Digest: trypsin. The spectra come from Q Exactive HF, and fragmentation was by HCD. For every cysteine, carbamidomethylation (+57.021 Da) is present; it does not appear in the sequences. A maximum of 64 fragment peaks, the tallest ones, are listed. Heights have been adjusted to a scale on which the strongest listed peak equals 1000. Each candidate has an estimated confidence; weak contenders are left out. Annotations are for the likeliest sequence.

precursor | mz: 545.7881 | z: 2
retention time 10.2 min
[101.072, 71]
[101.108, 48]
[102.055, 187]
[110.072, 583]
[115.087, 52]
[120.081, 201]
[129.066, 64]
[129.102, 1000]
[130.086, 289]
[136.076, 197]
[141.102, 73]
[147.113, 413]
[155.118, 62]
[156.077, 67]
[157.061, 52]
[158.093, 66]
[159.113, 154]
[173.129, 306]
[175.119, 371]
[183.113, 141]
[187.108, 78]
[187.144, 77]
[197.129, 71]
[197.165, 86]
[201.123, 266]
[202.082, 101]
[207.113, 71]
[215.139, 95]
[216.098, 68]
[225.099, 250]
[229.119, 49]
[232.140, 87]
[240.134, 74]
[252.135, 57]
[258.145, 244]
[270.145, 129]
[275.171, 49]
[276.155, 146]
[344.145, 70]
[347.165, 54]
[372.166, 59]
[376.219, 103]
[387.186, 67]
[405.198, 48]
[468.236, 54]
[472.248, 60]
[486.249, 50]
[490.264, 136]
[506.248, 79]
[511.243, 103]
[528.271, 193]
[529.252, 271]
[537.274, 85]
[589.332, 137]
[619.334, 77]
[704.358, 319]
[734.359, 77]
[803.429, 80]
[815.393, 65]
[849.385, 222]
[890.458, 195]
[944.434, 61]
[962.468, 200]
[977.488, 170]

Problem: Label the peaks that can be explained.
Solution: 147.113 (y1), 276.155 (y2), 405.198 (y3), 506.248 (y4), 619.334 (y5), 734.359 (y6), 849.385 (y7), 962.468 (y8), 472.248 (b4), 129.102 (y1-H2O), 130.086 (y1-NH3), 258.145 (y2-H2O), 387.186 (y3-H2O), 101.108 (a1), 537.274 (prec-NH3^2), 344.145 (int. LDD), 102.055 (imm(E))

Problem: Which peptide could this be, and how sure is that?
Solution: KLDDLTEEK
Est. probability: 90%

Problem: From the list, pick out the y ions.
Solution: y1, y2, y3, y4, y5, y6, y7 and y8.

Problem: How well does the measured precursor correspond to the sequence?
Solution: That is an error of +5.8 ppm, since the calculated m/z is 545.7850.

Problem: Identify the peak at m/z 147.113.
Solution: The peak at m/z 147.113 belongs to y1, i.e. the last residue (K), charge 1+.